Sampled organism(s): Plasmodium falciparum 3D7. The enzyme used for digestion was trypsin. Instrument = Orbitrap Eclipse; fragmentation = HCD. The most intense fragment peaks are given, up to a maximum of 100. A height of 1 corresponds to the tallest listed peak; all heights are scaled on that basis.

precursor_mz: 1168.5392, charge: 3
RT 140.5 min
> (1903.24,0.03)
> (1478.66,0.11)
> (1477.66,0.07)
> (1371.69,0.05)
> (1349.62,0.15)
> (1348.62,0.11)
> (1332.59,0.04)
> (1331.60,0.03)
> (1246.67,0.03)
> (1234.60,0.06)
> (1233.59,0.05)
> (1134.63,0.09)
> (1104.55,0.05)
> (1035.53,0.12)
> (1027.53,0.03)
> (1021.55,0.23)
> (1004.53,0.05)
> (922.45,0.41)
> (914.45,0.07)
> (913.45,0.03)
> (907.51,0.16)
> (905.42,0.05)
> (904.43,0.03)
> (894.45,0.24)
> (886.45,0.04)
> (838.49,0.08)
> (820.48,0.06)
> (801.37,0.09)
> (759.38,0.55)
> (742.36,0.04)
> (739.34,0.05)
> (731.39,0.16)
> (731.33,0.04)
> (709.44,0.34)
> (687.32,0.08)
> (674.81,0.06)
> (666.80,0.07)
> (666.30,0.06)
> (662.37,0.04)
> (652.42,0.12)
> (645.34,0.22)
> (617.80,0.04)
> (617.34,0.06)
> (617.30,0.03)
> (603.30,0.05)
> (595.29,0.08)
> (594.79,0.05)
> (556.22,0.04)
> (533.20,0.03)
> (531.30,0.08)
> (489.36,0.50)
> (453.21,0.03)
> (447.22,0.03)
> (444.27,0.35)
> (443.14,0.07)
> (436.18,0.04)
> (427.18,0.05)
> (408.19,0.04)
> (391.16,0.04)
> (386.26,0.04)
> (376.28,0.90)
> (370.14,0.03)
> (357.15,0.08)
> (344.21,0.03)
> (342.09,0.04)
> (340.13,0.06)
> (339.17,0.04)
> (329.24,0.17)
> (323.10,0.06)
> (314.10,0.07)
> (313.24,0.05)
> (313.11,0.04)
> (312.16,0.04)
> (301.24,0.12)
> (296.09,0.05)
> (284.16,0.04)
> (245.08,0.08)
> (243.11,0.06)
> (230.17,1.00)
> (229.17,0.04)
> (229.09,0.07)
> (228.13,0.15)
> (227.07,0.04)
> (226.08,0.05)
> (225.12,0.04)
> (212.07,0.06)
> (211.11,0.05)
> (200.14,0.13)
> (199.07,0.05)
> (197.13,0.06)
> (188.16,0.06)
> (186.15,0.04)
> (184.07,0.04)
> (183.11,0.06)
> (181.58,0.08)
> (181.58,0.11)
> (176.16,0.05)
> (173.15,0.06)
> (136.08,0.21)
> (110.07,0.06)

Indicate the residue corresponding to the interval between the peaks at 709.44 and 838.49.
The step is 129.05; glutamate (E) has residue mass 129.04 and matches it.

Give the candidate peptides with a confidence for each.
(tmt)-VDSNNYIS(ph)EDEININNQLNS(ph)EGYLK(tmt)
Estimated probability: 99%

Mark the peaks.
136.08: Imm-Y | 200.14: internal IN-28 | 227.07: internal ED-18 | 228.13: internal IN | 229.09: internal NN | 230.17: intact tag | 243.11: internal NQ | 245.08: internal ED | 301.24: a1 | 329.24: b1 | 357.15: internal NNQ | 376.28: y1 | 444.27: b2 | 489.36: y2 | 531.30: b3 | 617.34: a4 | 645.34: b4 | 652.42: y3 | 709.44: y4 | 731.39: a5 | 742.36: b5-17 | 759.38: b5 | 820.48: y5-18 | 838.49: y5 | 894.45: a6 | 904.43: b6-18 | 905.42: b6-17 | 907.51: y6-98 | 922.45: b6 | 1021.55: y7-98 | 1035.53: b7 | 1104.55: b8-98 | 1134.63: y8-98 | 1233.59: b9-98 | 1234.60: b9-98 iso1 | 1348.62: b10-98 | 1349.62: b10-98 iso1 | 1477.66: b11-98 | 1478.66: b11-98 iso1

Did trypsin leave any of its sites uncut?
None were missed.